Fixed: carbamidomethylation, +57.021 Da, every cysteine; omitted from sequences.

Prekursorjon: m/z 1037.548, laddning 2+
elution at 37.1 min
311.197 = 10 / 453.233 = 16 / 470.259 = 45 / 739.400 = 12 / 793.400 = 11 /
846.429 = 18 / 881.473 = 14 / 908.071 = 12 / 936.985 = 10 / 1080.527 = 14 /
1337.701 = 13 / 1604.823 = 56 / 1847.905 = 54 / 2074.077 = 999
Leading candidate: IINEPTAAALAYGLDKNDGK
P(correct): 0.90
Molecular formula: C91H148N24O31 | Matched intensity: 96% | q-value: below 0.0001 | Organism: Caulobacter vibrioides | Order not fixed by the main ion series: N3-E4, P5-A7, A11-Y12, G13-K20
Ion assignments:
ion	m/z
y8	846.429
y10	1080.527
y16	1604.823
y18	1847.905
b4	470.259
b7	739.400
b9	881.473
b4-NH3	453.233
b8-NH3	793.400
prec	2074.077

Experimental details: The sample was sourced from Caulobacter vibrioides NA1000. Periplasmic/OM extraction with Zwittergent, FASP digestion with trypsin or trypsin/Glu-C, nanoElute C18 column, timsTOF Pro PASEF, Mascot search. Sample details: strain: NA1000; medium: PYE. The enzyme used for digestion was trypsin. For these measurements the instrument was timsTOF Pro.